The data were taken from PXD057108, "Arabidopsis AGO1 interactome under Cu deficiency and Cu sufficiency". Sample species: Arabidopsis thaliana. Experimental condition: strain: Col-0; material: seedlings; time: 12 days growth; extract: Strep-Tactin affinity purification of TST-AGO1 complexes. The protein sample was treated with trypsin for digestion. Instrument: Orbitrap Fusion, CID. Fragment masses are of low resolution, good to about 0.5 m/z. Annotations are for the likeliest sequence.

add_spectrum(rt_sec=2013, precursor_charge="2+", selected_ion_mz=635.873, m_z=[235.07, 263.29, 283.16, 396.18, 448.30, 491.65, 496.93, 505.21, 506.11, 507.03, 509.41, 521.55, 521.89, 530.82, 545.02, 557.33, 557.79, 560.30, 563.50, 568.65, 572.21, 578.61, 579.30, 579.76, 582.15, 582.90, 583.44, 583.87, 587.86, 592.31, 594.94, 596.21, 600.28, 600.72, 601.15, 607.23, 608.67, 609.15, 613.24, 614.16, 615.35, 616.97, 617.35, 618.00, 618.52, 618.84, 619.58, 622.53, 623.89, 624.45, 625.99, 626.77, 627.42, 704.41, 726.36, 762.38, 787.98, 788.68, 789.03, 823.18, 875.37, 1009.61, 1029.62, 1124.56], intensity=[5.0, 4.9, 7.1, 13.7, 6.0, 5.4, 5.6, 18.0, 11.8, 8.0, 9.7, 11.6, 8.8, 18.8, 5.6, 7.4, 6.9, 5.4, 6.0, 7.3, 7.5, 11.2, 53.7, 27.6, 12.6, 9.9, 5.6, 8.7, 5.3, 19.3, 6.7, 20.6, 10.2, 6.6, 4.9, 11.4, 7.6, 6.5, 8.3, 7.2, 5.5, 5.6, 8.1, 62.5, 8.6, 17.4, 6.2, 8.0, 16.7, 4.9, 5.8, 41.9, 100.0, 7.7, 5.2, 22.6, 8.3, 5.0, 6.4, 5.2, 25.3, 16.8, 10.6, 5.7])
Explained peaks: 448.30: y4, 762.38: y7, 875.37: y8, 530.82: y10++, 579.30: y11++, 396.18: b4, 509.41: b5, 1124.56: b11, 521.89: y10-H2O++, 626.77: precursor-H2O++
Best hit: LPGKIEGQLTSK
Confidence in the match: 99%
Modifications: none; Monoisotopic mass: 1269.7293 Da; Intensity explained: 25%; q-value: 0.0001; Neutral mass: 1269.731 Da